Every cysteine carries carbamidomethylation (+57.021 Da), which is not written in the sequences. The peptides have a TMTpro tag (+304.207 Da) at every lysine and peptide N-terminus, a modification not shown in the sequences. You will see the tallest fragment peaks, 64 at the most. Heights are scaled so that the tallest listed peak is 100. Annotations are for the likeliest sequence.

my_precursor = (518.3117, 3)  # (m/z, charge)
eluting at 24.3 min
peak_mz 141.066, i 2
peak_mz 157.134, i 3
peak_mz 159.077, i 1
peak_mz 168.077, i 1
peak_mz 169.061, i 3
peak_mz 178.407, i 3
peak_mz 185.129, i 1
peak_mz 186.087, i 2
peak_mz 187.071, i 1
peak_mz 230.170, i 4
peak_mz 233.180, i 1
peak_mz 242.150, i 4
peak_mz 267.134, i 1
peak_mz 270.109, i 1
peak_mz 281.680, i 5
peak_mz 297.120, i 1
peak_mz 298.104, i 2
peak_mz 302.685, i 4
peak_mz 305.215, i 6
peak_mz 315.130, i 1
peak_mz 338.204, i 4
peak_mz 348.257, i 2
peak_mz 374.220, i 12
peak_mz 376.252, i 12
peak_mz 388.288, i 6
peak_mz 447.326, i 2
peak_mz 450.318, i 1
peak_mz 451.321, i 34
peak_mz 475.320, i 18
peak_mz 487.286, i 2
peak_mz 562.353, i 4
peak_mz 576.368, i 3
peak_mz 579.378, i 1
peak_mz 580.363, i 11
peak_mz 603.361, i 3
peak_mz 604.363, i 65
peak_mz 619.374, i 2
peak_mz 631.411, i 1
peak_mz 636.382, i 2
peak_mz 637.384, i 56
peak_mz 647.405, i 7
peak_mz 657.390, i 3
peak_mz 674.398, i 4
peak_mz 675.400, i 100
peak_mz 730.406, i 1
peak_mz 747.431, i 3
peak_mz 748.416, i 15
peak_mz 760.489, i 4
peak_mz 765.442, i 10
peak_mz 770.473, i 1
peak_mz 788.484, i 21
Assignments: {"y1 +K": 451.321, "y2 +E": 580.363, "y3 +G": 637.384, "y4 +Q": 765.442, "b1 +A": 376.252, "b2 +V": 475.320, "b3 +E": 604.363, "b4 +A": 675.400, "b5 +L": 788.484, "y2-H2O": 562.353, "y2-H2O²⁺": 281.680, "y3-H2O": 619.374, "y4-H2O": 747.431, "y4-NH3": 748.416, "y4-H2O²⁺": 374.220, "b4-H2O": 657.390, "b5-H2O": 770.473, "a1": 348.257, "a2": 447.326, "a3": 576.368, "a4": 647.405, "a5": 760.489, "int(AL-CO)": 157.134, "int(GE-CO)": 159.077, "int(GE-H2O)": 169.061, "int(AL)": 185.129, "int(QG)": 186.087, "int(GE)": 187.071, "int(LQ)": 242.150, "int(QGE-H2O)": 297.120, "int(QGE)": 315.130, "intact tag": 305.215}
Shortlist:
  AVEALQGEK	99%
Modified residues: only the fixed ones | Monoisotopic mass: 1551.9118 Da | Bonds covered: 8 of 8 | Neutral mass: 1551.913 Da | Order taken from the database: none

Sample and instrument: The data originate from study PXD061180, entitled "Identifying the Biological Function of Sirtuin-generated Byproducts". Sample from Homo sapiens. Sample details: strain: HCT116; material: cell lysate; extract: soluble fraction after 48-58 °C heat gradient; multiplexed treatments: water control, O-acetyl-ADP-ribose, ADP-ribose, nicotinamide, NAD, AMP (1 mM each). Proteins were digested with trypsin. The peptide ions were fragmented by HCD; the mass spectrometer was Orbitrap Fusion Lumos.